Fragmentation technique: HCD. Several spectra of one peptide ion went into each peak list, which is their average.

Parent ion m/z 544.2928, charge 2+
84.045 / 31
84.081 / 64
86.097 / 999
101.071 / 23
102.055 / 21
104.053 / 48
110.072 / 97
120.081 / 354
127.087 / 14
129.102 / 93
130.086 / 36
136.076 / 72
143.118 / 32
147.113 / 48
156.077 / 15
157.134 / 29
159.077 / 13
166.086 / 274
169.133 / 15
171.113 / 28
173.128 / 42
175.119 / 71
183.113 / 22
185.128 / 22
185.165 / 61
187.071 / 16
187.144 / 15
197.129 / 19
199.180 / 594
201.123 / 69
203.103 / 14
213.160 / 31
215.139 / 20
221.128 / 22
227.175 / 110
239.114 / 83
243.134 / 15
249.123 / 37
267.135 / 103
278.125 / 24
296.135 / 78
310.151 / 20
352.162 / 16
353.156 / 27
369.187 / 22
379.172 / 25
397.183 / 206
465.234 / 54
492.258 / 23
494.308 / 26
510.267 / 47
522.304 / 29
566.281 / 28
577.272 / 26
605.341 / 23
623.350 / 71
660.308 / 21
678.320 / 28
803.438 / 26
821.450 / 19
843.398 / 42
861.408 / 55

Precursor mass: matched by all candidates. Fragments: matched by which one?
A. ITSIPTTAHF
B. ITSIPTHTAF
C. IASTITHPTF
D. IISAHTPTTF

Choice D, IISAHTPTTF. In terms of matched b and y ions, the counts are 2 for A, 2 for B, 4 for C and 9 for D.

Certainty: 99%
Annotated peaks: 166.086 y1, 267.135 y2, 465.234 y4, 566.281 y5, 861.408 y8, 227.175 b2, 522.304 b5, 623.350 b6, 821.450 b8, 249.123 y2-H2O, 843.398 y8-H2O, 605.341 b6-H2O, 803.438 b8-H2O, 199.180 a2, 494.308 a5, 159.077 int(SA), 173.128 int(IS-CO), 183.113 int(IS-H2O), 201.123 int(IS), 203.103 int(TT), 239.114 int(HT), 278.125 int(SAH-H2O), 296.135 int(SAH), 310.151 int(AHT), 397.183 int(SAHT), 86.097 immonium L/I, 110.072 immonium H, 120.081 immonium F